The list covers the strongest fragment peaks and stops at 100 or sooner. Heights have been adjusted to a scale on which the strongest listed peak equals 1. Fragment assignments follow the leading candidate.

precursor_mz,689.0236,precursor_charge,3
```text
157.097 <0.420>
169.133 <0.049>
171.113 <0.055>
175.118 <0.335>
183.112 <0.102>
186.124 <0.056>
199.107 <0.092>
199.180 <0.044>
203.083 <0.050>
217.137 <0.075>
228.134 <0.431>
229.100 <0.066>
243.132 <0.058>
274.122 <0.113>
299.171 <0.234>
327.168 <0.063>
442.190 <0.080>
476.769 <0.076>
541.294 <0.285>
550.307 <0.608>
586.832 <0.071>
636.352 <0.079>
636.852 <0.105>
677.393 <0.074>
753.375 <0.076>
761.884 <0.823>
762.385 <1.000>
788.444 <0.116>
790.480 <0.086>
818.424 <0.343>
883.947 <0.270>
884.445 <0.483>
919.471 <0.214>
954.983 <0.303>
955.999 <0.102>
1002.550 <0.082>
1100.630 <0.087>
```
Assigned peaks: 157.097 b2, 175.118 y1, 203.083 int. AM, 228.134 b3, 299.171 b4, 762.385 y7, 883.947 y15++, 884.445 y15++ isotope, 919.471 y16++, 954.983 y17++
Proposed peptides: {"VGAAIAMLYHLYRGSSEAR": 0.90}
Molecular formula: C91H145N27O26S; Cleavages seen: 5 of 18; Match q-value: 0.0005; Order not fixed by the main ion series: V1-G2, I5-Y12, R13-A18

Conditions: In terms of species, the sample is from Pseudomonas aeruginosa PAO1. The sample: material: cells; medium: M9 minimal medium; time: 16 h (mid-log phase). Digestion of the proteins employed trypsin. Acquired on Q Exactive.